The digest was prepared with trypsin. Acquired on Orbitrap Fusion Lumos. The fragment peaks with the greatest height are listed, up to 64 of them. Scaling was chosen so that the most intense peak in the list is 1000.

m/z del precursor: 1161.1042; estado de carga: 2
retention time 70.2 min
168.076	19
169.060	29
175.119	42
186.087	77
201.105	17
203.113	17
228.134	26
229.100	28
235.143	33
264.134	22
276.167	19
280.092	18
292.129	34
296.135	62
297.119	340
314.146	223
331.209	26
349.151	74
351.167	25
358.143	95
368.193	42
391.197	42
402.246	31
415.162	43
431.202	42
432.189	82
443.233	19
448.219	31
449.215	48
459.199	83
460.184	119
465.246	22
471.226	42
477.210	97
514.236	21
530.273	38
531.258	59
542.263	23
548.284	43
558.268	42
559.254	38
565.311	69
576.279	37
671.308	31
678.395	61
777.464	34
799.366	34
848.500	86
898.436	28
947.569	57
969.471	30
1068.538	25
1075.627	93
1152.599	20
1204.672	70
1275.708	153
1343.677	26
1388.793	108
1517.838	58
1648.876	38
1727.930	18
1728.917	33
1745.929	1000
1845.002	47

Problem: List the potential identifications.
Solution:
1) QGQYVPMEIAEQVAVIYAGVR, probability 0.99

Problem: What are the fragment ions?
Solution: y1+ (175.119); y3+ (331.209); y4+ (402.246); y5+ (565.311); y6+ (678.395); y7+ (777.464); y8+ (848.500); y9+ (947.569); y10+ (1075.627); y11+ (1204.672); y12+ (1275.708); y13+ (1388.793); y14+ (1517.838); y15+ (1648.876); y16+ (1745.929); y17+ (1845.002); b2+ (186.087); b3+ (314.146); b4+ (477.210); b5+ (576.279); y5-NH3+ (548.284); y16-H2O+ (1727.930); y16-NH3+ (1728.917); b2-H2O+ (168.076); b2-NH3+ (169.060); b3-H2O+ (296.135); b3-NH3+ (297.119); b4-H2O+ (459.199); b4-NH3+ (460.184); b5-H2O+ (558.268); b5-NH3+ (559.254); a4+ (449.215); p-NH3++ (1152.599); PM-CO internal (201.105); QV internal (228.134); PM internal (229.100); QY-CO internal (264.134); QY internal (292.129); GQY internal (349.151); PME internal (358.143); QYV internal (391.197); GQYV internal (448.219); PMEI internal (471.226); PMEIA internal (542.263); PMEIAE internal (671.308)